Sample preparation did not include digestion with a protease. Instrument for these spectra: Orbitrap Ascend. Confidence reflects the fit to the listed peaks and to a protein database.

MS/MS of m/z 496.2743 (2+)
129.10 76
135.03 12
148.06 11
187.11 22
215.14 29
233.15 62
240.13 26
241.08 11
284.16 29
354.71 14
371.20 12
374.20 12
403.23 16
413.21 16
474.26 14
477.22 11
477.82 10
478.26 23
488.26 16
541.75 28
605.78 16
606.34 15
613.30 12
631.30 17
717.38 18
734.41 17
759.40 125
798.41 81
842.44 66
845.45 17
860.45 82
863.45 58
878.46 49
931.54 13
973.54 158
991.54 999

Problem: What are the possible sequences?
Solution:
1. KEQTGSKTL | 0.99

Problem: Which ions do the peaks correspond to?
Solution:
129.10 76 unknown
135.03 12 unknown
148.06 11 unknown
187.11 22 unknown
215.14 29 y2-H2O
233.15 62 y2
240.13 26 b2-H2O
241.08 11 unknown
284.16 29 unknown
354.71 14 unknown
371.20 12 b7-H2O²⁺
374.20 12 int. TGSK
403.23 16 unknown
413.21 16 unknown
474.26 14 unknown
477.22 11 unknown
477.82 10 unknown
478.26 23 unknown
488.26 16 unknown
541.75 28 unknown
605.78 16 unknown
606.34 15 y6
613.30 12 b6-H2O
631.30 17 b6
717.38 18 y7-NH3
734.41 17 y7
759.40 125 b7
798.41 81 unknown
842.44 66 b8-H2O
845.45 17 y8-H2O
860.45 82 b8
863.45 58 y8
878.46 49 unknown
931.54 13 unknown
973.54 158 unknown
991.54 999 parent

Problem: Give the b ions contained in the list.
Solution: b6, b7 and b8.